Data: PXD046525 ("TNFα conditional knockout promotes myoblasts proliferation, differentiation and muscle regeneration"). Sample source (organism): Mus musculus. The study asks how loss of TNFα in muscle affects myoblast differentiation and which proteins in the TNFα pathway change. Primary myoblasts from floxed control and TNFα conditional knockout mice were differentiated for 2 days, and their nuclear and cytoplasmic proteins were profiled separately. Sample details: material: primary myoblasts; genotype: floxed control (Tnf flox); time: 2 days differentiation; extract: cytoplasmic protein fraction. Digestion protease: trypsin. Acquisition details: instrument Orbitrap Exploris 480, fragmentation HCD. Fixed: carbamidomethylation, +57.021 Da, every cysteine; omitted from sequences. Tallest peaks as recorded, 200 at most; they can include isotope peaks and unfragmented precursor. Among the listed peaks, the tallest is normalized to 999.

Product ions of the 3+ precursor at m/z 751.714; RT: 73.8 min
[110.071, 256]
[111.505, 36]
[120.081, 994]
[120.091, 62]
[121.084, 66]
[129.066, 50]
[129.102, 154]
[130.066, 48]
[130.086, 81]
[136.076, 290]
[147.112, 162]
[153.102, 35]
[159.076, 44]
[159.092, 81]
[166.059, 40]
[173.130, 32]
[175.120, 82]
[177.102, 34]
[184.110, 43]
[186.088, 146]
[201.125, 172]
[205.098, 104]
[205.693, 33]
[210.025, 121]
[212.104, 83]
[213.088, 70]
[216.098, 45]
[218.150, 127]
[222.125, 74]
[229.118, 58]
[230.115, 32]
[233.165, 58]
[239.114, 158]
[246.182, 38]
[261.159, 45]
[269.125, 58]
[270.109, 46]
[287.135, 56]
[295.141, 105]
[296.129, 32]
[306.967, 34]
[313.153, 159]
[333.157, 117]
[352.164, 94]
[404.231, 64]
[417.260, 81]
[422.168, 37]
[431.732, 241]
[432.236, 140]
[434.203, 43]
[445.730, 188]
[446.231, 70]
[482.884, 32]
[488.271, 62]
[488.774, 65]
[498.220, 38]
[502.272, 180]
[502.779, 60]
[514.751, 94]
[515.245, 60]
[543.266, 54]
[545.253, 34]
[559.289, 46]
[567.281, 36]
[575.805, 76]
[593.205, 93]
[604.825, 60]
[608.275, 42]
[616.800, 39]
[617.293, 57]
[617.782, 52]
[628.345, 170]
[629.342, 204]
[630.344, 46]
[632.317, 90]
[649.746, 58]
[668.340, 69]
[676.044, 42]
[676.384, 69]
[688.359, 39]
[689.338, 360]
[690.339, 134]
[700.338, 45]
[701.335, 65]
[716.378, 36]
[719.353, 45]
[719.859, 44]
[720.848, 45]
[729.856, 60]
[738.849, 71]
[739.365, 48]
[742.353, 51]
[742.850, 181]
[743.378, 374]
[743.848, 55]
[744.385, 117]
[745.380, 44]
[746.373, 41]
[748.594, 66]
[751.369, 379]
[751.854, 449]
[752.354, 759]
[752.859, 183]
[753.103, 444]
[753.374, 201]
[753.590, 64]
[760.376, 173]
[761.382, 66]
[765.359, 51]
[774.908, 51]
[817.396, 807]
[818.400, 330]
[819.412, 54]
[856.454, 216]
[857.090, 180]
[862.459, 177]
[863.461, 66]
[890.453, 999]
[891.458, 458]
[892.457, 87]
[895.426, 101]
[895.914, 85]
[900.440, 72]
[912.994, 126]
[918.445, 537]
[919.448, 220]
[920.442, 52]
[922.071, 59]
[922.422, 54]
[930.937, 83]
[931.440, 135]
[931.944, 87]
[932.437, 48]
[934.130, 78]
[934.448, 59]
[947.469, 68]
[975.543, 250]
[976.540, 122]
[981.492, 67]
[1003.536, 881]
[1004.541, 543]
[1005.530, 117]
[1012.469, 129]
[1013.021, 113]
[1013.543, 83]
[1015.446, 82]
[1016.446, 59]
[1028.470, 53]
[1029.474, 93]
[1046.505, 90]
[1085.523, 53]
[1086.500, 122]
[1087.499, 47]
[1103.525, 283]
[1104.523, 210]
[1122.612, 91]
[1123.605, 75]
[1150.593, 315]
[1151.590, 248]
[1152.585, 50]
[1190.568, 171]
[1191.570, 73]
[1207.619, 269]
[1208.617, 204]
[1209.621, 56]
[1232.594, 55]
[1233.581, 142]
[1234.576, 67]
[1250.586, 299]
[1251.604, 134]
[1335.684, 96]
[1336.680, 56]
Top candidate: LFRPDNFIFGQTGAGNNWAK (0.99)
Monoisotopic mass: 2252.1127 Da
Cleavages seen: 16 of 19
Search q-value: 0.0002
From protein: Tubulin beta-6 chain (Tubb6, Q922F4)
Fragment assignments: b7 at 890.453; F immonium at 120.081; b8 at 1003.536; y8 at 817.396; b8 isotope at 1004.541; y9 at 918.445; b7 isotope at 891.458; b6 at 743.378; y6 at 689.338; y8 isotope at 818.400; b9 at 1150.593; y12 at 1250.586; y11 at 1103.525; b10 at 1207.619; a8 at 975.543; b9 isotope at 1151.590; y9 isotope at 919.448; y11 isotope at 1104.523; b10 isotope at 1208.617; b5 at 629.342; b7(2+) at 445.730; b8(2+) at 502.272; a7 at 862.459; y7 at 760.376; y2-17 at 201.125; y1 at 147.112; y1-18 at 129.102; int(GQ) at 186.088; y6 isotope at 690.339; y2 at 218.150; y11-17 at 1086.500; a8 isotope at 976.540; int(FGQ) at 333.157; b6 isotope at 744.385; int(FG) at 205.098; b11 at 1335.684; y10-18(2+) at 514.751; y10-17 at 1029.474; a9 at 1122.612; y10 at 1046.505; y5 at 632.317; b7 2nd isotope at 892.457; int(QT-18) at 212.104; y1-17 at 130.086; W immonium at 159.092; b3 at 417.260; b9(2+) at 575.805; y9-18 at 900.440; int(PD) at 213.088; b7(2+) isotope at 446.231; b11(2+) at 668.340; F immonium isotope at 121.084; a7 isotope at 863.461; y7 isotope at 761.382; y3 at 404.231; y10-17(2+) at 515.245; int(GQT-18) at 269.125; a2 at 233.165; y12-17(2+) at 617.293; int(GQT) at 287.135; b10 2nd isotope at 1209.621; b11 isotope at 1336.680; y12-18 at 1232.594; y11-18(2+) at 543.266; y11-18 at 1085.523; b9 2nd isotope at 1152.585; int(GA) at 129.066; y11-17 isotope at 1087.499; b5 isotope at 630.344; b2 at 261.159; int(TG) at 159.076; int(FGQT) at 434.203; y12-18(2+) at 616.800; int(FG-28) at 177.102; int(QT) at 230.115